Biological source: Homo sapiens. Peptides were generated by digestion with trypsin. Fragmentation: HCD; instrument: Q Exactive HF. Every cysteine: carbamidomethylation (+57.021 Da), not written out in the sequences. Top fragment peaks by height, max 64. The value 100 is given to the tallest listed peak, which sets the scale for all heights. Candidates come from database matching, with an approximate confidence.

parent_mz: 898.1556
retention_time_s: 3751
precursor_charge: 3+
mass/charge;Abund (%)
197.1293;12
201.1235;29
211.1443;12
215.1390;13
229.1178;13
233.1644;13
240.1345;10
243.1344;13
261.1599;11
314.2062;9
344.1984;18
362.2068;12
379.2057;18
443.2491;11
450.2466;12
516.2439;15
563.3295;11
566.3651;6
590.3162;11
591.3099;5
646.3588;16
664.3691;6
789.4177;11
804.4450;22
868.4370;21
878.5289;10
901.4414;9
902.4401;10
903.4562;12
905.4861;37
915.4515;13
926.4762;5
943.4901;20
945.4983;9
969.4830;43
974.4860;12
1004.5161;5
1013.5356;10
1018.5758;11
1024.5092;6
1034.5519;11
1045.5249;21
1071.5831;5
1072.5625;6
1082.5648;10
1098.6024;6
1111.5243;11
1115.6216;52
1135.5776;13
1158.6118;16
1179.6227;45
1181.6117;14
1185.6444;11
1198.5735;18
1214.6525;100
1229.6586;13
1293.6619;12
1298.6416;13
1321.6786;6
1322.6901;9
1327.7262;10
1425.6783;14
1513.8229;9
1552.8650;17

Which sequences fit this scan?
SLIEKPPILSSSFNPITGTM[Oxidation]LAGFR (confident, 99%)

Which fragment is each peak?
379.2057 is y(3); 450.2466 is y(4); 563.3295 is y(5); 868.4370 is y(8); 969.4830 is y(9); 1082.5648 is y(10); 1179.6227 is y(11); 590.3162 is y(11)++; 1293.6619 is y(12); 201.1235 is b(2); 314.2062 is b(3); 443.2491 is b(4); 878.5289 is b(8); 1513.8229 is b(14); 905.4861 is y(9)-CH4SO; 1115.6216 is y(11)-CH4SO; 1229.6586 is y(12)-CH4SO; 1004.5161 is y(19)-NH3++; 1181.6117 is y(22)-NH3++

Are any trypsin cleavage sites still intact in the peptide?
Zero.